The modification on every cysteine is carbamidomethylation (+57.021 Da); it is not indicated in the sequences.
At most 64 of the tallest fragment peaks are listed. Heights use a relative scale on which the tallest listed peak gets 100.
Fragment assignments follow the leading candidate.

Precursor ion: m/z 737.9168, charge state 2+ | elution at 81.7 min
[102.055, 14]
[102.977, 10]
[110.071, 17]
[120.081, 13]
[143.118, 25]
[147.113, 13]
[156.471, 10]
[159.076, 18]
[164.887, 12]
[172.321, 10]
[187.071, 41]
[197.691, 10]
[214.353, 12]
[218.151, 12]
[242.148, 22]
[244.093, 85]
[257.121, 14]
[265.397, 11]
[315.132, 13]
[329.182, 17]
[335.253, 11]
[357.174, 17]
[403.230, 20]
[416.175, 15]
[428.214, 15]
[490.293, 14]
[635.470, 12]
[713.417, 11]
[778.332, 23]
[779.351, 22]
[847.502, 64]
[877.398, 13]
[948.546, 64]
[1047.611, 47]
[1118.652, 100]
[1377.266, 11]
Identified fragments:
y4: 490.29
y7: 847.50
y8: 948.55
y9: 1047.61
y10: 1118.65
b2: 187.07
b3: 244.09
b4: 357.17
b5: 428.21
a2: 159.08
a4: 329.18
AGI internal: 242.15
F immonium: 120.08
Putative peptide: DAGIAVTPFITLTR
Assignment confidence: low, 50%
Close rivals: DAGLAVTPFITLTR, low, 50%
Mass alone cannot separate the I and L versions.
Observed mass: 1473.819 Da

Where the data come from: Proteins were proteolysed with trypsin. Mass spectrometer Q Exactive, fragmentation HCD.